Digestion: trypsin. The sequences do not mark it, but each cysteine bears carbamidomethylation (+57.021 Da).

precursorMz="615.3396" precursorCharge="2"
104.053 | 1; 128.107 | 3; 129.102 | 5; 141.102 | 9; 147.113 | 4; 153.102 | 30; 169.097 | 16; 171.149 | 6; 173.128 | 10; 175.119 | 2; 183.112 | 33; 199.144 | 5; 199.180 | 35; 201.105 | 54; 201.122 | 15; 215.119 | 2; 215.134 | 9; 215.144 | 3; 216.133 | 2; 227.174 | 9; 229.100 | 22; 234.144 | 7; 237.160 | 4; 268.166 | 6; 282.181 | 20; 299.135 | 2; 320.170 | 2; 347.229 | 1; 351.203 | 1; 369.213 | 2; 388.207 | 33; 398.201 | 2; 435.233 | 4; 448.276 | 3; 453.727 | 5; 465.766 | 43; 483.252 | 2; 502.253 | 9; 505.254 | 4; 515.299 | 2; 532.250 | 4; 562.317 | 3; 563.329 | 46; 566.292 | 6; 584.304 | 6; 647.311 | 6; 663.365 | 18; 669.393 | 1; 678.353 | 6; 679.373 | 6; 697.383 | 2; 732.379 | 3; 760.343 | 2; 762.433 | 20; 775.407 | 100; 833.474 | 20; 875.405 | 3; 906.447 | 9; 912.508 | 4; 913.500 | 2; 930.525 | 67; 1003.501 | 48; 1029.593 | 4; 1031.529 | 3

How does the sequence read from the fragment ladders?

Neutral precursor mass: 1228.665 Da, from m/z 615.3396 at charge 2+.

y-ion ladder, read starting at the C-terminus, from H2O plus a proton (19.018):
y1 147.113: +128.095 = K
y? 563.329: +416.216 = a gap (residues unknown)
y? 678.353: +115.024 = D
y? 775.407: +97.054 = P
y? 906.447: +131.040 = M
y? 1003.501: +97.054 = P
Gap between the last y ion and the whole peptide (MH+): 226.17 = possibly L/I + L/I

What the steps support is <226.17>PMPD<416.216>K; they leave the rest open.

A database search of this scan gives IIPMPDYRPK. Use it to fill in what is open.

The gap of 226.17 is II, calculated 226.168.
The gap of 416.216 is YRP, calculated 416.217.
Total: 1228.664 Da calculated, 1228.665 Da from the precursor.

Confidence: very strong, 99%
Marked peaks:
147.113 y1
563.329 y4
678.353 y5
775.407 y6
388.207 y6++
906.447 y7
453.727 y7++
1003.501 y8
502.253 y8++
227.174 b2
129.102 y1-H2O
199.180 a2
532.250 int PDYR
760.343 int PMPDYR
104.053 immonium M